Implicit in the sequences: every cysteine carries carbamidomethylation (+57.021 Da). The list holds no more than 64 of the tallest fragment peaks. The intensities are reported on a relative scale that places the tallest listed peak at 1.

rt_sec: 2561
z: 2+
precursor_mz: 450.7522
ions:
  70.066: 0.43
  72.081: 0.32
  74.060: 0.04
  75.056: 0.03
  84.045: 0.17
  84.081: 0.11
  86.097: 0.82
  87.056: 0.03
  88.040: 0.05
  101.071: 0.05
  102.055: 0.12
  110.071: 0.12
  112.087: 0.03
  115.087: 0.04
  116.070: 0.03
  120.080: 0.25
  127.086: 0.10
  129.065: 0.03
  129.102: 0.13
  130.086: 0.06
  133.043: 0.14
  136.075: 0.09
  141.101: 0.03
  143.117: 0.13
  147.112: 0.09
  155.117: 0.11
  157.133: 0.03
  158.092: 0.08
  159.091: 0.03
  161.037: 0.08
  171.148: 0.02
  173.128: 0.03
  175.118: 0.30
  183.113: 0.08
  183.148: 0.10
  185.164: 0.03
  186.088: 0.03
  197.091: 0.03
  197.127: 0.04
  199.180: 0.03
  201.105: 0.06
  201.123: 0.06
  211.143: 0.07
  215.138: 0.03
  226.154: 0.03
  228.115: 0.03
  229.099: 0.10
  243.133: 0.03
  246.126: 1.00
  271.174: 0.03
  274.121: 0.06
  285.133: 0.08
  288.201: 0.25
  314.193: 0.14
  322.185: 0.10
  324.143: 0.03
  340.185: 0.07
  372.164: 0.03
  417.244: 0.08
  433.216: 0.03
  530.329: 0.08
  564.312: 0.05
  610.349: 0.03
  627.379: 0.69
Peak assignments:
| m/z | ion |
|---|---|
| 246.126 | a2 |
| 86.097 | imm. L/I |
| 627.379 | y5 |
| 70.066 | imm. P |
| 175.118 | y1 |
| 288.201 | y2 |
| 84.045 | imm. E-H2O |
| 133.043 | a1 |
| 314.193 | y5^2 |
| 102.055 | imm. E |
| 183.148 | PI-CO internal |
| 158.092 | y1-NH3 |
| 340.185 | IEP internal |
| 211.143 | PI internal |
| 274.121 | b2 |
| 610.349 | y5-NH3 |
| 271.174 | y2-NH3 |
| 243.133 | IE internal |
| 112.087 | imm. R-NH3 |
| 215.138 | IE-CO internal |
Putative peptide: CIEPILR (0.25); CIPEILR (0.15)
Measured neutral mass: 899.490 Da

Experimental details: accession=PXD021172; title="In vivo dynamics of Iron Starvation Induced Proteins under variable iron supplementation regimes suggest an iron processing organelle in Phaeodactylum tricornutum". Biological source: Phaeodactylum tricornutum. The study follows the in vivo localisation of fluorescently tagged iron starvation induced proteins in the diatom Phaeodactylum tricornutum under different iron sources and iron status. A global proteomic analysis compared iron-deficient cells with iron-deficient cells exposed to the siderophore-analogue gallium-desferrichrome (Ga(III)-DFCH) to identify cellular responses to siderophores. The proteins underwent trypsin digestion. Which instrument? Q Exactive Plus.